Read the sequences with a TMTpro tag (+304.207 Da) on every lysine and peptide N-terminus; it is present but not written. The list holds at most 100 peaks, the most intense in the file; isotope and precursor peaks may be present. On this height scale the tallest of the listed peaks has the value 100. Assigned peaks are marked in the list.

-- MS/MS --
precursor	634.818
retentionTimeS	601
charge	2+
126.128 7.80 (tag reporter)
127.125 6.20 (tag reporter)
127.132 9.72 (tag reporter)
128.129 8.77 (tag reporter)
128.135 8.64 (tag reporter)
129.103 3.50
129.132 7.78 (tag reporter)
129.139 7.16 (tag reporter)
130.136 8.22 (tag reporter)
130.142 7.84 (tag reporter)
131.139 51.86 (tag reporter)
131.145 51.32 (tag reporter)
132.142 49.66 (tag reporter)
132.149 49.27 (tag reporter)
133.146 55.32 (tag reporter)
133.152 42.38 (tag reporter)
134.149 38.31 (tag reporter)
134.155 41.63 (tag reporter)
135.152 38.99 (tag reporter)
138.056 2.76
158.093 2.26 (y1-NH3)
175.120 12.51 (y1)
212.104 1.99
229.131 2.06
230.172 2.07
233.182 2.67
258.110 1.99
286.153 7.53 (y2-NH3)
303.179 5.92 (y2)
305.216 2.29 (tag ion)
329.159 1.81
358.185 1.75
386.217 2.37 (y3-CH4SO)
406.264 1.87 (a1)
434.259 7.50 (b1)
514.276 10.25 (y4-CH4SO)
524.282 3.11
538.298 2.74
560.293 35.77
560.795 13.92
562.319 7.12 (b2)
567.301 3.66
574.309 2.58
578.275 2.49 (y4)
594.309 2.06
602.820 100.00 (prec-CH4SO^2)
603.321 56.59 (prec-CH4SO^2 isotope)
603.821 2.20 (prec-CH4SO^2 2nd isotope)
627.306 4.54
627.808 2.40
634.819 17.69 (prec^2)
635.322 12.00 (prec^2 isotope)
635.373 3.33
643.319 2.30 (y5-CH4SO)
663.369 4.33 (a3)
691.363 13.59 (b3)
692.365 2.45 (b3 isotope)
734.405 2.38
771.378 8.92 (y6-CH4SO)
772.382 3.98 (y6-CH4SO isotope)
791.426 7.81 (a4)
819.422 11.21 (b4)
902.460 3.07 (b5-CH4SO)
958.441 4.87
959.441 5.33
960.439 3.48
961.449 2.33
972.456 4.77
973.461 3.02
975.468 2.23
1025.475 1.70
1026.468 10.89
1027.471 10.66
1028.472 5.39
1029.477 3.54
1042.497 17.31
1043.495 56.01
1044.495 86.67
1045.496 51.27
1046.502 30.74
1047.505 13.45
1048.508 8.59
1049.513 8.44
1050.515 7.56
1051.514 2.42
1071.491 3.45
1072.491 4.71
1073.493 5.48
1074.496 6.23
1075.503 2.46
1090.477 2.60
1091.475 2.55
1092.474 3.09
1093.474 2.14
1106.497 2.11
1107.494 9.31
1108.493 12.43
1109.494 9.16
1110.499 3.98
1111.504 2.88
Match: EQEQM[Oxidation]QR
ID confidence: probable, 90%
Modified residues: oxidation on M5
Calculated monoisotopic mass: 1267.6151 Da
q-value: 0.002
Species: Mus musculus

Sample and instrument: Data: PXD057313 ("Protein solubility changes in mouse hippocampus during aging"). The sample material stems from Mus musculus. Recorded for this sample: run type: fraction series; material: hippocampus; fraction: 13. The proteins underwent trypsin digestion. Recorded with HCD fragmentation (instrument: Orbitrap Exploris 480).